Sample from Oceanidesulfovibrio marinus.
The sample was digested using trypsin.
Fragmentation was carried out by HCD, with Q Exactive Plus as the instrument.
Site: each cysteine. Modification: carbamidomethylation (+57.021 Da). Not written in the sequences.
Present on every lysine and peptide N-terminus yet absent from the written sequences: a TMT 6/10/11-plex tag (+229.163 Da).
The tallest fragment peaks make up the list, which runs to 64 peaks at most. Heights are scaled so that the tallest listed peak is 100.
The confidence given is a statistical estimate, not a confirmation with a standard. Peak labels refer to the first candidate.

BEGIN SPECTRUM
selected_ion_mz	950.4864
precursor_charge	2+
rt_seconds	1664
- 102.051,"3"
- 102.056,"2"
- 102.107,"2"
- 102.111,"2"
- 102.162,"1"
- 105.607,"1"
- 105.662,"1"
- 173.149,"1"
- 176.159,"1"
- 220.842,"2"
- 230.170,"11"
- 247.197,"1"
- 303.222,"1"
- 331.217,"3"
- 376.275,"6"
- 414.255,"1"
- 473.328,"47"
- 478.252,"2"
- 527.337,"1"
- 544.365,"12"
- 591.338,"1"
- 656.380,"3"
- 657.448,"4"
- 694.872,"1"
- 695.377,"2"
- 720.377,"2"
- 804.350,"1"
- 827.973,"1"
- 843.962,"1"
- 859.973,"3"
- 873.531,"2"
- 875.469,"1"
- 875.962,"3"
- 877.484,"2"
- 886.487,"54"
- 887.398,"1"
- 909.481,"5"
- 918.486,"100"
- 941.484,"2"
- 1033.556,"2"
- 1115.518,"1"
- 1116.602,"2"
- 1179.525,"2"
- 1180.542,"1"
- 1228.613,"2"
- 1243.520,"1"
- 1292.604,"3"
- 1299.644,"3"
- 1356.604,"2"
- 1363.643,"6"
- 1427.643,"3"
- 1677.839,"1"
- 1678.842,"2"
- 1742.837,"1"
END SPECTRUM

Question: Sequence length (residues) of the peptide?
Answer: 12 residues in total.

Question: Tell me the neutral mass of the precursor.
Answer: A neutral mass of 1898.958 Da follows from (m/z − 1.00728) × 2.

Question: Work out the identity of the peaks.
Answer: 376.275 -> y1; 473.328 -> y2; 544.365 -> y3; 657.448 -> y4; 873.531 -> y6; 1033.556 -> y7; 331.217 -> b1; 478.252 -> b2; 591.338 -> b3; 720.377 -> b4; 1243.520 -> b8; 1356.604 -> b9; 1427.643 -> b10; 527.337 -> y3-NH3; 1292.604 -> y9-NH3; 414.255 -> b2-CH4SO; 656.380 -> b4-CH4SO; 1179.525 -> b8-CH4SO; 1363.643 -> b10-CH4SO; 303.222 -> a1; 918.486 -> prec-CH4SO(2+); 941.484 -> prec-H2O(2+); 102.056 -> immonium E; 230.170 -> whole tag

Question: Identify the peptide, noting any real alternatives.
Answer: TM[+15.9949]LEM[+15.9949]CSEIAPK, very high

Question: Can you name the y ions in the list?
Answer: y1, y2, y3, y4, y6 and y7.

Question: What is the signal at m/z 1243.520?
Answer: The annotation at m/z 1243.520 is b8, which stands for the first 8 residues (TMLEMCSE), charge 1+.

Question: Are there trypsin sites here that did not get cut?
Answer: Missed cleavages: none.